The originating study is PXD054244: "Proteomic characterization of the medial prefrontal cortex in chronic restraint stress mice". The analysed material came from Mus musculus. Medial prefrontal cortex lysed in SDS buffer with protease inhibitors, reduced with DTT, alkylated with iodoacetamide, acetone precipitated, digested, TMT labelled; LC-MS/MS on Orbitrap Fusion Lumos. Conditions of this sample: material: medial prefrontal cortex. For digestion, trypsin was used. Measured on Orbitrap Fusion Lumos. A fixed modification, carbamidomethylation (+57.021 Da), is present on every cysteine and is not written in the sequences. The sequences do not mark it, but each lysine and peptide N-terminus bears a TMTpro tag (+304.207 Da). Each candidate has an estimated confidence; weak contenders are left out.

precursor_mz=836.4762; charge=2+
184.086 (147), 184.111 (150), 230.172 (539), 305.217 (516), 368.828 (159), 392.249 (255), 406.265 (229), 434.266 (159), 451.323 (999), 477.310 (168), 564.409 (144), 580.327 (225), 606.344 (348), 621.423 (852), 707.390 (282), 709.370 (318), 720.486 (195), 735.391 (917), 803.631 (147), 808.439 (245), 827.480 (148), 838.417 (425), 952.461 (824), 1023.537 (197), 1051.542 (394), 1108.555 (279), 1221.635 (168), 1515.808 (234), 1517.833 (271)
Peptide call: STSEENVGIK [99%]
PTMs: only the fixed ones
Explained intensity: 60%
Bond coverage: 8 of 9
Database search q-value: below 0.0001
Protein's organism: Mus musculus
Observed mass: 1670.938 Da
Order not shown by the fragments: T2-S3
Assignments:
305.217,whole tag
392.249,b1
451.323,y1
564.409,y2
580.327,b3
621.423,y3
709.370,b4
720.486,y4
827.480,precursor-18^2
838.417,b5
952.461,b6
1023.537,a7
1051.542,b7
1108.555,b8
1221.635,b9